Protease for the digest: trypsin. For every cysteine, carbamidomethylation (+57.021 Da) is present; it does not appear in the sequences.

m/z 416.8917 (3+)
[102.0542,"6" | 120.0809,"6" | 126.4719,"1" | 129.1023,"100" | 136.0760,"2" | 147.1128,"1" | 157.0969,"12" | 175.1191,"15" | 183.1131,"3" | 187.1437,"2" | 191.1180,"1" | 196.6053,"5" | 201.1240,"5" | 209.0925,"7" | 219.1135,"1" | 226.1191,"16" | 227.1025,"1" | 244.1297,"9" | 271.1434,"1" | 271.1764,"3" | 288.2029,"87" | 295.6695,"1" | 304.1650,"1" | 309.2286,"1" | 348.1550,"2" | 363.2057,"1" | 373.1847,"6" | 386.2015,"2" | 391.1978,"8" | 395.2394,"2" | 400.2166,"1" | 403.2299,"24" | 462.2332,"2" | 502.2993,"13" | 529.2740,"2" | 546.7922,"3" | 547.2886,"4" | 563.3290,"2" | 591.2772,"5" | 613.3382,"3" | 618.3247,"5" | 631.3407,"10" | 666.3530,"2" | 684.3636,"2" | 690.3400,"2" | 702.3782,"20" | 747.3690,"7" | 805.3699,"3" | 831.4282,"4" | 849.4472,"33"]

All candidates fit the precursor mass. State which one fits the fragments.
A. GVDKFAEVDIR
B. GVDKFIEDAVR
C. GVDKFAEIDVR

Selected: A, GVDKFAEVDIR.

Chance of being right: 99%
Assignments:
- a2, 129.1023
- y2, 288.2029
- y7, 849.4472
- y3, 403.2299
- y6, 702.3782
- y1, 175.1191
- y4, 502.2993
- b2, 157.0969
- y5, 631.3407
- a3, 244.1297
- internal-DKF, 391.1978
- b7, 747.3690
- imm F, 120.0809
- imm E, 102.0542
- b6, 618.3247
- y7-H2O, 831.4282
- b5, 547.2886
- y2-NH3, 271.1764
- y9++, 546.7922
- b5-H2O, 529.2740
- internal-DKFA, 462.2332
- y6-H2O, 684.3636
- y3-NH3, 386.2015
- internal-FAE, 348.1550
- internal-FA-CO, 191.1180
- internal-FA, 219.1135
- b4, 400.2166